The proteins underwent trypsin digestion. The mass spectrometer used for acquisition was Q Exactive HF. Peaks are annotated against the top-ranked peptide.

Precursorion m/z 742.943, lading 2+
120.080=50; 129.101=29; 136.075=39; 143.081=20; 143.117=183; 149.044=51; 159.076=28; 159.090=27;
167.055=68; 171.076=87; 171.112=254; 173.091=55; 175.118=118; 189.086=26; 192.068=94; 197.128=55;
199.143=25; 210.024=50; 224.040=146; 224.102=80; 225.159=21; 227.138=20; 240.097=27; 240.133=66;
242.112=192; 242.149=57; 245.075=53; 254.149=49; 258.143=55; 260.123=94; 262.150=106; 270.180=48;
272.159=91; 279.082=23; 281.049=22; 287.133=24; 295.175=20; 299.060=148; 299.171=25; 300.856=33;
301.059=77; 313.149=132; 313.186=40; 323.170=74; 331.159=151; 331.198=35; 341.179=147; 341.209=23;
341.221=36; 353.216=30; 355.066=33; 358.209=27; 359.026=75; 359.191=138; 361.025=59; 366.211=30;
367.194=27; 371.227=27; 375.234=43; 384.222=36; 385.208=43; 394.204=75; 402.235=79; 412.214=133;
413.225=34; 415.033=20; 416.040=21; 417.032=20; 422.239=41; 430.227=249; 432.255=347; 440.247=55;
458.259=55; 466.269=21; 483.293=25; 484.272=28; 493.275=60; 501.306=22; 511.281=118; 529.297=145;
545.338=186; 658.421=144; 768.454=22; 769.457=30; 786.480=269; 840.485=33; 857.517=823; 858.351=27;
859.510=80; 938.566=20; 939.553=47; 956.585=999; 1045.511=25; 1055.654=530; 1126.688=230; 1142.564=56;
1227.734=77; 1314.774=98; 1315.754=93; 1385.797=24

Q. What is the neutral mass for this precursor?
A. 1483.871 Da, i.e. (m/z − 1.00728) × 2.

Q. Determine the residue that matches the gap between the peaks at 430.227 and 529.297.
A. The observed gap, 99.070, agrees with the residue mass of valine (V), 99.068.

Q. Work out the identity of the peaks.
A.
175.118 → y1 +R
262.150 → y2 +S
375.234 → y3 +L
432.255 → y4 +G
545.338 → y5 +L
658.421 → y6 +L
786.480 → y7 +Q
857.517 → y8 +A
956.585 → y9 +V
1055.654 → y10 +V
1126.688 → y11 +A
1227.734 → y12 +T
1314.774 → y13 +S
1385.797 → y14 +A
171.112 → b2 +VA
258.143 → b3 +S
359.191 → b4 +T
430.227 → b5 +A
529.297 → b6 +V
358.209 → y3-NH3
769.457 → y7-NH3
840.485 → y8-NH3
938.566 → y9-H2O
939.553 → y9-NH3
240.133 → b3-H2O
341.179 → b4-H2O
412.214 → b5-H2O
511.281 → b6-H2O
143.117 → a2
331.198 → a4
402.235 → a5
159.076 → int. AS
171.076 → int. ST-H2O
173.091 → int. TA
189.086 → int. ST
199.143 → int. VV
242.112 → int. AST-H2O
242.149 → int. QL
254.149 → int. TAV-H2O
260.123 → int. AST
270.180 → int. AVV
272.159 → int. TAV
299.171 → int. VAQ
313.186 → int. AQL
331.159 → int. ASTA
371.227 → int. TAVV

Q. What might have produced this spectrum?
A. VASTAVVAQLLGLSR
Reliability: 99%
Could also be: n/a

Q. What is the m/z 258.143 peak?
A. m/z: 258.143 | Ion: b3 | Description: the first 3 residues (VAS), charge 1+

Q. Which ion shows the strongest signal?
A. m/z 956.585 corresponds to y9, i.e. the last 9 residues (VAQLLGLSR), charge 1+.